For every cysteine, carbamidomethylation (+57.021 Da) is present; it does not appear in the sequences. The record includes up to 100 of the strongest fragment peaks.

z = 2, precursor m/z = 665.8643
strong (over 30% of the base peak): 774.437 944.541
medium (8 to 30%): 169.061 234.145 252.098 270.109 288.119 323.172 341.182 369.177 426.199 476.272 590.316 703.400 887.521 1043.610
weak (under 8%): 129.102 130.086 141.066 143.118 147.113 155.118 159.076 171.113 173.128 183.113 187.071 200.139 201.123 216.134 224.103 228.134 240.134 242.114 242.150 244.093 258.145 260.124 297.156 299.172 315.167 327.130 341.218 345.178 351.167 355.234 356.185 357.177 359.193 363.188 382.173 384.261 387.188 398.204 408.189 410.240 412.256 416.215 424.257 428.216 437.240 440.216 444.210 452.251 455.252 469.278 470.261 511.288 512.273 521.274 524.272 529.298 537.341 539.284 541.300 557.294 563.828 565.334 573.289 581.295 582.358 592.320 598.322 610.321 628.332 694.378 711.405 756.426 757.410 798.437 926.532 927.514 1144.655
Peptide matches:
#1 EGTVGIALNLESK: 0.99
Mods: none
Chemical formula: C57H99N15O21
Calculated mass: 1329.7140 Da
Precursor error: +0.0 ppm
Explained intensity: 78%
Bond coverage: 11 of 12
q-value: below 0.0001
Precursor neutral mass: 1329.714 Da
Order taken from the database: E1-G2
Ion assignments: 129.102 [y1-H2O], 130.086 [y1-NH3], 143.118 [int GI-CO], 147.113 [y1], 159.076 [a2], 169.061 [b2-H2O], 171.113 [int GI], 173.128 [int TV-CO], 183.113 [int TV-H2O], 187.071 [b2], 200.139 [int LN-CO], 201.123 [int TV], 216.134 [y2-H2O], 228.134 [int LN], 234.145 [y2], 240.134 [int GTV-H2O], 242.150 [int GIA], 258.145 [int GTV], 260.124 [a3], 270.109 [b3-H2O], 288.119 [b3], 299.172 [int ALN], 315.167 [int GTVG], 341.218 [int LNL], 345.178 [y3-H2O], 355.234 [int GIAL], 357.177 [int NLE], 359.193 [a4], 363.188 [y3], 369.177 [b4-H2O], 387.188 [b4], 412.256 [int IALN], 416.215 [a5], 426.199 [b5-H2O], 444.210 [b5], 470.261 [int LNLE], 476.272 [y4], 529.298 [a6], 539.284 [b6-H2O], 557.294 [b6], 563.828 [y11-H2O++], 573.289 [y5-NH3], 590.316 [y5], 610.321 [b7-H2O], 628.332 [b7], 703.400 [y6], 756.426 [y7-H2O], 757.410 [y7-NH3], 774.437 [y7], 887.521 [y8], 926.532 [y9-H2O], 927.514 [y9-NH3], 944.541 [y9], 1043.610 [y10], 1144.655 [y11]

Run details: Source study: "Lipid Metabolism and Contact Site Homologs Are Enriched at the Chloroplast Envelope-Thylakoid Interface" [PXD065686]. Source species: Lathyrus oleraceus. Sample details: material: chloroplast membrane fraction; extract: sucrose gradient membrane fraction, in-gel tryptic digest. The proteins had been digested by trypsin. Mass spectrometer used: Orbitrap Eclipse.